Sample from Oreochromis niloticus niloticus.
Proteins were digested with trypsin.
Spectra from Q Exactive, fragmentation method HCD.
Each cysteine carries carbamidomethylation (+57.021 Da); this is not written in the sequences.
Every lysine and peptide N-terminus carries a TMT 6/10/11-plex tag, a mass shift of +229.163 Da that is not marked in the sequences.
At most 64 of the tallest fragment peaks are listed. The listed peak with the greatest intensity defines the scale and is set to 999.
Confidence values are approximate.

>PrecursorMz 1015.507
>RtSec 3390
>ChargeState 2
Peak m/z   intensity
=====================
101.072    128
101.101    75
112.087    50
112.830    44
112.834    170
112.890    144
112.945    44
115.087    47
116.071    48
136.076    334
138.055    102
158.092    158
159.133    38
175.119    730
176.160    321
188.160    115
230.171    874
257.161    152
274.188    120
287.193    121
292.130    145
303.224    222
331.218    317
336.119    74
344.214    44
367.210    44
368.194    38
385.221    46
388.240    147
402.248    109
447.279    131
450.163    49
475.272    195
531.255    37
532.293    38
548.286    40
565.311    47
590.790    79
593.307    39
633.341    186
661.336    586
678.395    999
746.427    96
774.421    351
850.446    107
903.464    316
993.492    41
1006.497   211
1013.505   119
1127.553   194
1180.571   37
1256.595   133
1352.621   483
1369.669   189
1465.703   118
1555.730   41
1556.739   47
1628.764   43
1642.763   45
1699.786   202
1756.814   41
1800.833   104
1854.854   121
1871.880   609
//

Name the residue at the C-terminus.
Arginine, R.

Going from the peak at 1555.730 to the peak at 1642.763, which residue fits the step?
gap=87.033; residue=serine (S); residue mass=87.032

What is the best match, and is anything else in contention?
- TGSGEIENYGDIYQVR	very strong, 99%

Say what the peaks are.
101.072 is Imm-Q; 112.087 is Imm-R-17; 136.076 is Imm-Y; 158.092 is y1-17; 175.119 is y1; 230.171 is whole tag; 257.161 is y2-17; 274.188 is y2; 292.130 is internal-YQ; 303.224 is a1; 331.218 is b1; 336.119 is internal-YGD; 385.221 is y3-17; 388.240 is b2; 402.248 is y3; 447.279 is a3; 450.163 is internal-NYGD; 475.272 is b3; 532.293 is b4; 548.286 is y4-17; 565.311 is y4; 633.341 is a5; 661.336 is b5; 678.395 is y5; 746.427 is a6; 774.421 is b6; 850.446 is y7; 903.464 is b7; 1006.497 is p-18(2+); 1013.505 is y8; 1127.553 is y9; 1180.571 is b9; 1256.595 is y10; 1352.621 is b11; 1369.669 is y11; 1465.703 is b12; 1555.730 is y13; 1556.739 is y13 isotope; 1628.764 is b13; 1642.763 is y14; 1699.786 is y15; 1756.814 is b14

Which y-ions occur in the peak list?
y1, y2, y3, y4, y5, y7, y8, y9, y10, y11, y13, y14 and y15.

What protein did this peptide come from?
Alpha-amylase (LOC100534494, I3KQD4), residues 164 to 179 (not unique: other genes encoding it, 2).

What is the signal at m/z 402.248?
What appears at m/z 402.248 is y3, namely the last 3 residues (QVR), charge 1+.